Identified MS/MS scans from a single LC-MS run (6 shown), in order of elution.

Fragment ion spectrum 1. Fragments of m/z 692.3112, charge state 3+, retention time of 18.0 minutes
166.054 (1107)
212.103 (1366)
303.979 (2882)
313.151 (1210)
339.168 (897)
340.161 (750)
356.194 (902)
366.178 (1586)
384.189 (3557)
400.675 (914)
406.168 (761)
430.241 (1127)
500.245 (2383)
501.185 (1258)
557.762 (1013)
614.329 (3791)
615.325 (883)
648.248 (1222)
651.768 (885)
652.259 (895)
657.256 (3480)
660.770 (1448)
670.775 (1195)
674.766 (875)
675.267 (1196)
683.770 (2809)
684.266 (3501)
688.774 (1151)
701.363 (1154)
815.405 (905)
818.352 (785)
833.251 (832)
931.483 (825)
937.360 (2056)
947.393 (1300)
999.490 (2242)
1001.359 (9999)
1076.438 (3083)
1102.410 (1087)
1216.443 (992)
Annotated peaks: y_4 430.24 | y_6 +PS 614.33 | y_7 +S 701.36 | y_8 +N 815.41 | y_10 +PS 999.49 | y_10 2+ 500.25 | b_7 818.35 | b_8 +E 947.39 | b_9 +E 1076.44 | b_7-H2O 2+ 400.68 | int(PSPG) 339.17
ID: KEDESQTEEPSNSPSPGTR, highly likely
Monoisotopic mass: 2073.9087 Da
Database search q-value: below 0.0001
Protein's organism: Bos taurus

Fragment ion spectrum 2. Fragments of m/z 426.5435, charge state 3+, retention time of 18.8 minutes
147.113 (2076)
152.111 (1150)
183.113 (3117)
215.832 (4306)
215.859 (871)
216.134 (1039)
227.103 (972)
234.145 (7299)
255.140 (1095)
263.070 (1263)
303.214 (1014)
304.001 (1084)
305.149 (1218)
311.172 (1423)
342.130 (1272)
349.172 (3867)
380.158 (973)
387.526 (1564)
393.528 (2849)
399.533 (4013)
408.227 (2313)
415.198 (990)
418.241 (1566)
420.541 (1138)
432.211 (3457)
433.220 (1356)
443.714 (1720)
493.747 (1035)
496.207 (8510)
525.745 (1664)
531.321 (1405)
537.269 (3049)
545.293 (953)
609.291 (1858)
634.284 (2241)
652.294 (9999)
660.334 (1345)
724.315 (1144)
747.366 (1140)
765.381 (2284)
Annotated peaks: y_1 +K 147.11 | y_2 +R 303.21 | y_2 2+ 152.11 | y_3 +D 418.24 | y_4 +L 531.32 | y_8 2+ 525.75 | y_7-NH3 2+ 443.71 | y_8-CH4SO 2+ 493.75 | b_3-CH4SO 311.17 | p-H2O 3+ 420.54
ID: QVM(+15.99)QDELDRK, highly likely
Monoisotopic mass: 1276.6082 Da
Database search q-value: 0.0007
Protein's organism: Bos taurus

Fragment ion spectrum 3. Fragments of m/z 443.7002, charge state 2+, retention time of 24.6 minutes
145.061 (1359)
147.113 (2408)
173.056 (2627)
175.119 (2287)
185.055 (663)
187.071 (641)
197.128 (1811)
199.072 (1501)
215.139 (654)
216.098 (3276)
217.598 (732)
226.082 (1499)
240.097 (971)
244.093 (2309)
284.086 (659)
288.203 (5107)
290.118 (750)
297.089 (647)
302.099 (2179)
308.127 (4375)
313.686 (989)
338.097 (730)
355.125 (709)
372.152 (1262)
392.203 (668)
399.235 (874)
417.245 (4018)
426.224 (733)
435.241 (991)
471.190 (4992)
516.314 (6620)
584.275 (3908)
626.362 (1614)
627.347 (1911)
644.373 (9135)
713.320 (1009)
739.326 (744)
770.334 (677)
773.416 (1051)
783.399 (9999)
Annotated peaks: y_1 +K 147.11 | y_7 739.33
ID: FDGAAYDK, highly likely
Monoisotopic mass: 885.3868 Da
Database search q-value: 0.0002
Protein's organism: Bos taurus

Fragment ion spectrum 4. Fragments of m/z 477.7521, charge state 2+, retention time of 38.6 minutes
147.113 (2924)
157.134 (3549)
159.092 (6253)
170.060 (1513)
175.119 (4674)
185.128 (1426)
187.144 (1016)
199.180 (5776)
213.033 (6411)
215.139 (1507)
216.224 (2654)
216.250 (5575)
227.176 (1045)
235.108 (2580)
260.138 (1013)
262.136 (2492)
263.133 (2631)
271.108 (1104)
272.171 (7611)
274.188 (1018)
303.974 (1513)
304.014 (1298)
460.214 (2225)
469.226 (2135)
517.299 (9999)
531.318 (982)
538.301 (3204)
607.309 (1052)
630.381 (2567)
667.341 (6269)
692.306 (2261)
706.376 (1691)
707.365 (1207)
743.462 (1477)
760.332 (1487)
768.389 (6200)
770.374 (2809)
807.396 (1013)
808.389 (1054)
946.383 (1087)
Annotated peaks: y_1 +K 147.11 | y_5 607.31 | y_6 +Y 770.37 | b_2 +AL 185.13 | b_7 808.39 | y_6-CH4SO 706.38 | a_2 157.13
ID: ALYAM(+15.99)EIK, highly likely
Monoisotopic mass: 953.4892 Da
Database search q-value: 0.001
Protein's organism: Bos taurus

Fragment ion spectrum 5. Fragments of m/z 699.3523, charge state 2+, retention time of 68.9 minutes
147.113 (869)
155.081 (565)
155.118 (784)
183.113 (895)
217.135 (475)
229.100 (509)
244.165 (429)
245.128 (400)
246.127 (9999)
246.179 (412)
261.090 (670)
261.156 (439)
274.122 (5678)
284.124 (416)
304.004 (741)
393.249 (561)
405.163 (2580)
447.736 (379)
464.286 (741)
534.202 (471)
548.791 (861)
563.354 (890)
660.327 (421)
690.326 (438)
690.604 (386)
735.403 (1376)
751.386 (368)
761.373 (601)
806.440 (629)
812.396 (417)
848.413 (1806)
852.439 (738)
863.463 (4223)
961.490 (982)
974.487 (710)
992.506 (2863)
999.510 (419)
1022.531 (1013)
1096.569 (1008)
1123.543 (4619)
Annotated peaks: y_1 +K 147.11 | y_3 +GG 261.16 | y_7 751.39 | y_8 +T 852.44 | y_9 +F 999.51 | y_10 +P 1096.57 | y_10 2+ 548.79 | b_2-H2O 155.08 | b_3-H2O 284.12
ID: ATEPFTYDVIGGK, highly likely
Monoisotopic mass: 1396.6874 Da
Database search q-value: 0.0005
Protein's organism: Bos taurus
Looks chimeric with: C(+57.02)LMEGAGDVAFVK, charge 2, m/z 698.84; its peaks: y_2 246.18 | b_2 274.12 | y_3 393.25 | b_3 405.16 | y_4 464.29 | b_4 534.20 | y_5 563.35 | y_7 735.40 | y_8 806.44 | y_9 863.46 | y_10 992.51 | y_11 1123.54

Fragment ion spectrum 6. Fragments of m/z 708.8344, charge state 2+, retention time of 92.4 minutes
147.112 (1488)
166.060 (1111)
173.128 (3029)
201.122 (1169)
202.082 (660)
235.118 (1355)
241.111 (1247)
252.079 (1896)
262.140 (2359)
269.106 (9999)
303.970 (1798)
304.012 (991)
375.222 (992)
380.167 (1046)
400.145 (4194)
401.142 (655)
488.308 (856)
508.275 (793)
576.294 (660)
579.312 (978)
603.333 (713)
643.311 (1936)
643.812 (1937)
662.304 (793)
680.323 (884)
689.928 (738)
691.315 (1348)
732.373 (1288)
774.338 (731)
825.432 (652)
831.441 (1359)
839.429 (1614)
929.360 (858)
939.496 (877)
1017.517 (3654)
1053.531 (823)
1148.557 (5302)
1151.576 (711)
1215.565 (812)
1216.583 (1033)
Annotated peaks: y_1 +K 147.11 | y_2 +D 262.14 | y_3 +L 375.22 | y_4 +I 488.31 | y_5 +D 603.33 | y_6 +E 732.37 | y_7 +V 831.44 | y_8 +W 1017.52 | y_9 +M 1148.56 | y_10 2+ +H 643.31 | b_2 +MH 269.11 | b_3 +M 400.15 | b_7 929.36 | a_2 241.11 | y_10 2+ 13C 643.81
ID: MHMWVEDILDK, almost certain
Monoisotopic mass: 1415.6577 Da
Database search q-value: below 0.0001
Protein's organism: Bos taurus

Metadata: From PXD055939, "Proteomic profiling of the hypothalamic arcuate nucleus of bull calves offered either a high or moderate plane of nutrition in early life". Sample origin: Bos taurus. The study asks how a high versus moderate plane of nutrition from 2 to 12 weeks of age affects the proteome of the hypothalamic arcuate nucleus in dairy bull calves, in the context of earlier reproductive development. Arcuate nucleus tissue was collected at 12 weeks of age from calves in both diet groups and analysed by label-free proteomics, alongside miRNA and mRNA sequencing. Tissue homogenised with beads, protein extracted and digested with the PreOmics iST kit; peptides in 3% acetonitrile/0.1% formic acid analysed by label-free nanoLC-MS/MS on an M-Class UPLC coupled to a Q Exactive HF-X; MaxQuant/Andromeda search. Conditions of this sample: material: hypothalamic arcuate nucleus. Proteolysis was carried out with trypsin. Fragmentation: HCD.